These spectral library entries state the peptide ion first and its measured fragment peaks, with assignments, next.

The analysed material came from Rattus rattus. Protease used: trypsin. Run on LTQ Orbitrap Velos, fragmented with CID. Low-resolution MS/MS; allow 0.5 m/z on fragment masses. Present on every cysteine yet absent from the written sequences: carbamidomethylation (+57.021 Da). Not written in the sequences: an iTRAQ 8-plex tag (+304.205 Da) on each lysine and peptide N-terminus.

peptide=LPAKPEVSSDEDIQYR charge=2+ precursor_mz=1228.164
388.4 3
390.3 5 <a1>
418.3 31 <b1>
419.3 4 <b1 isotope>
532.3 7
579.3 42 <y4>
580.3 12 <y4 isotope>
586.4 4 <b3>
601.4 12
602.4 6
694.4 4 <y5>
800.6 3
805.6 5
818.6 3
823.5 28 <y6>
824.5 14 <y6 isotope>
825.5 4
827.5 6
926.8 9
935.8 6
938.4 6 <y7>
939.3 3 <y7 isotope>
990.6 7
1010.7 7
1018.8 30 <b4>
1019.8 100 <y15(2+)>
1020.6 17
1025.7 4
1026.6 4
1112.5 16 <y9>
1113.6 8 <y9 isotope>
1117.8 5
1119.0 14
1119.8 13
1148.5 3
1340.7 4 <y11>
1341.6 3 <y11 isotope>
1343.8 7 <b7>
1419.7 5 <y12-H2O>
1420.6 6 <y12-NH3>
1421.7 4 <y12-NH3 isotope>
1430.9 3 <b8>
1437.6 99 <y12>
1438.6 73 <y12 isotope>
1439.7 21
1459.8 9
1460.8 4
1632.9 19 <b10>
1634.0 16 <b10 isotope>
1635.0 4
1733.9 7
1734.9 9
1763.1 3
1817.0 4
1818.0 6
1819.0 5
1819.9 13
1820.9 16
1870.0 5 <y13>
1870.9 6 <y13 isotope>
1872.1 5
1877.0 13 <b12>
1878.1 11 <b12 isotope>
1878.9 6
Confidence in the match: very high

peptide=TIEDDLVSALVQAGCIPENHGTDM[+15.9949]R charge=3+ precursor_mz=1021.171
322.2 20 <y2>
496.1 11
536.9 16 <y9(2+)>
545.7 11
580.5 39
595.3 12 <y5>
616.0 39
648.5 9 <b3>
668.5 12
681.4 12
751.5 17
763.5 15 <b4>
782.4 16
828.5 10
830.7 26 <b13(2+)>
831.7 12
846.5 11 <y7>
878.5 58 <b5>
879.5 19 <b5 isotope>
930.6 9
990.5 15
991.6 76 <b6>
992.6 29 <b6 isotope>
994.0 21
1055.5 9
1072.5 100 <y9>
1073.5 56 <y9 isotope>
1074.5 18
1076.6 15
1077.6 12
1090.6 41 <b7>
1091.7 19 <b7 isotope>
1092.7 9
1159.7 23 <b8-H2O>
1160.6 10 <b8-H2O isotope>
1177.6 12 <b8>
1185.6 12 <y10>
1186.5 9 <y10 isotope>
1230.7 25 <b9-H2O>
1231.7 15 <b9-H2O isotope>
1232.7 10
1248.7 24 <b9>
1249.7 16 <b9 isotope>
1338.5 19
1339.6 14
1345.7 9 <y11>
1361.7 36 <b10>
1362.7 21 <b10 isotope>
1371.0 38 <b23(2+)>
1371.6 20
1372.3 15
1379.0 11
1379.9 15
1402.6 26 <y12>
1403.6 21 <y12 isotope>
1404.7 10
1409.6 11
1460.8 35 <b11>
1461.8 18 <b11 isotope>
1473.6 14 <y13>
1474.7 11 <y13 isotope>
1588.8 10 <b12>
1601.6 13 <y14>
1659.9 10 <b13>
Confidence in the match: very high